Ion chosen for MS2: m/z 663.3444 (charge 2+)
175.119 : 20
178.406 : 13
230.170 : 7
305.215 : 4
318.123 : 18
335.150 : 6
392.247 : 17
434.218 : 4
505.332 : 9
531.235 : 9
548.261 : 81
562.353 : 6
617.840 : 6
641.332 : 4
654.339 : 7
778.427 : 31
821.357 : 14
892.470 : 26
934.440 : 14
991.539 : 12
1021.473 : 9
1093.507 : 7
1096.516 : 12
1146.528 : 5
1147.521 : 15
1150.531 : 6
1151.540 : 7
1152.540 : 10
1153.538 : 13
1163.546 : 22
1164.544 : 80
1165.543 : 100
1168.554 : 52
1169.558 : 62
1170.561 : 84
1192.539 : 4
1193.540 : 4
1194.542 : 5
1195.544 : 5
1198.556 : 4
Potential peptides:
* (tmtpro)-SIGTDNVC(cam)R | 99%
Modifications: a TMTpro tag on the N-terminus and carbamidomethylation on C8 | Molecular formula: C47[13C]7H93N15[15N]2O19S | Calculated mass: 1324.6730 Da | Precursor mass error: +0.9 ppm | Matched intensity: 34% | Cleavages seen: 7 of 8 | Protein match: Importin-11 (IPO11, Q9UI26) | Residues: 255-263 | Order not fixed by the main ion series: T4-D5
Fragment annotation:
| m/z | ion |
|---|---|
| 175.119 | y1 +R |
| 335.150 | y2 +C(cam) |
| 434.218 | y3 +V |
| 548.261 | y4 +N |
| 821.357 | y7 +GTD |
| 934.440 | y8 +I |
| 392.247 | b1 +(tmtpro)-S |
| 505.332 | b2 +I |
| 562.353 | b3 +G |
| 778.427 | b5 +TD |
| 892.470 | b6 +N |
| 991.539 | b7 +V |
| 318.123 | y2-NH3 |
| 531.235 | y4-NH3 |
| 654.339 | precursor-H2O 2+ |
| 305.215 | whole tag |

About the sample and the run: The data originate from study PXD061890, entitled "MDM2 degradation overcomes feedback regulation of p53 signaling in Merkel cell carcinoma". The sample was taken from Homo sapiens. The protein sample was treated with trypsin for digestion. The measurements used Orbitrap Fusion Lumos as the mass spectrometer and HCD for fragmentation.